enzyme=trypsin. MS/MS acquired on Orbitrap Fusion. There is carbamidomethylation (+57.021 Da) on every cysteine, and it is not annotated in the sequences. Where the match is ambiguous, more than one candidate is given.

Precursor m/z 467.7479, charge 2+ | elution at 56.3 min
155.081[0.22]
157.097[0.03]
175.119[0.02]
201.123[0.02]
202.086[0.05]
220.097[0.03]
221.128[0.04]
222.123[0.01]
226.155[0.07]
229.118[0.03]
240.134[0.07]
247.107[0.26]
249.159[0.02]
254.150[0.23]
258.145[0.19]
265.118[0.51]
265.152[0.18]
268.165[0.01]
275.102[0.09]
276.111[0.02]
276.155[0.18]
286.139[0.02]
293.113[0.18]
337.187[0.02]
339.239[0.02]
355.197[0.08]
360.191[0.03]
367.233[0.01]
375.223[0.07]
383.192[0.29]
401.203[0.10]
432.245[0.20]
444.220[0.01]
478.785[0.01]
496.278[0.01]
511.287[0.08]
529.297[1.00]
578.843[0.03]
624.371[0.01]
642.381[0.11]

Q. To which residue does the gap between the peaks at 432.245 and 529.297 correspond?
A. Observed 97.052, residue mass 97.053, matched to proline (P).

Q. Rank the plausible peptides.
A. EYIPGVEK, very strong, 99%

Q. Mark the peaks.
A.
155.08: int PG
157.10: int GV
201.12: int VE-CO
229.12: int VE
254.15: int PGV
258.15: y2-H2O
265.12: a2
265.15: y5++
268.17: int IPG
275.10: b2-H2O
276.16: y2
286.14: int GVE
293.11: b2
367.23: int IPGV
375.22: y3
383.19: int PGVE
432.25: y4
511.29: y5-H2O
529.30: y5
624.37: y6-H2O
642.38: y6

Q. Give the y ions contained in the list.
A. y2, y3, y4, y5 and y6.

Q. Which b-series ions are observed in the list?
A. b2.

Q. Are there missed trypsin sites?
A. The peptide contains none.